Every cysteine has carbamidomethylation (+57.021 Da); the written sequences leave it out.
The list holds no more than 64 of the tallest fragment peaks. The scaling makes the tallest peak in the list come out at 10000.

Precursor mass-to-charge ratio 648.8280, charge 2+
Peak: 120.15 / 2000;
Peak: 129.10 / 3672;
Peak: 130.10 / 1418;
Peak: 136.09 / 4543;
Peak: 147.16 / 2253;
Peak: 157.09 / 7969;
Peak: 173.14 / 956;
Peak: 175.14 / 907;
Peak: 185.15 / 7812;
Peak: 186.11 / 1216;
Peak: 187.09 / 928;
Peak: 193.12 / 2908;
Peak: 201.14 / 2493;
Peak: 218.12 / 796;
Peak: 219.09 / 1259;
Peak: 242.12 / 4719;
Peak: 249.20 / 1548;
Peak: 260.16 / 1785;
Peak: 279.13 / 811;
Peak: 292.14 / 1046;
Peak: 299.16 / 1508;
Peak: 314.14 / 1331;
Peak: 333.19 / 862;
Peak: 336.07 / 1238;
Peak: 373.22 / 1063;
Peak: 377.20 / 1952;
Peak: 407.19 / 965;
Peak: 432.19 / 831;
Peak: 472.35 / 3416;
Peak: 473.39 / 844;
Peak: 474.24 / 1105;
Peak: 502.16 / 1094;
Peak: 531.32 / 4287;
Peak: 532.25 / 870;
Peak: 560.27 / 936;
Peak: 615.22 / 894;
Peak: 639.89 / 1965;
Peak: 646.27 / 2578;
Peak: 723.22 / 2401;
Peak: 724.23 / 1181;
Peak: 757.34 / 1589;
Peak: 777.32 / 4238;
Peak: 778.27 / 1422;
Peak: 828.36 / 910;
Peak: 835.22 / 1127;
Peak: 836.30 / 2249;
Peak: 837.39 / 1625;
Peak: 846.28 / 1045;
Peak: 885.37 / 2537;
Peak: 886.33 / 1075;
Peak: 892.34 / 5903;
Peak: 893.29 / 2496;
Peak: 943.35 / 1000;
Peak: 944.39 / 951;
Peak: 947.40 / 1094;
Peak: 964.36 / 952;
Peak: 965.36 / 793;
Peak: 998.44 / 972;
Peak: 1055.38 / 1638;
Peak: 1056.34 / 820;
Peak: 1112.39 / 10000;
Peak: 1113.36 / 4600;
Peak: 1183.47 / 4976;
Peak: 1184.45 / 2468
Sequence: IAGYDMDGTIIK (0.99)
Molecular formula: C57H93N13O19S
Precursor error: -1.3 ppm
Matched intensity: 62%
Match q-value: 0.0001
Neutral mass: 1295.641 Da
Identified fragments: y1-H2O 129.10, immonium Y 136.09, y1 147.16, a2 157.09, b2 185.15, b3 242.12, y2 260.16, y3 373.22, a4 377.20, y4 474.24, b5-H2O 502.16, y5 531.32, y5 isotope 532.25, prec-H2O^2 639.89, y6 646.27, y7 777.32, y7 isotope 778.27, y8 892.34, y8 isotope 893.29, y9 1055.38, y9 isotope 1056.34, y10 1112.39, y10 isotope 1113.36, y11 1183.47, y11 isotope 1184.45

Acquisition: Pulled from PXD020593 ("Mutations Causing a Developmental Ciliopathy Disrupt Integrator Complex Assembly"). Species listed for the study: Drosophila melanogaster and Homo sapiens. Conditions of this sample: strain: S2. Digest: trypsin. MS used: Orbitrap Fusion. Fragment m/z values are accurate only to about 0.5.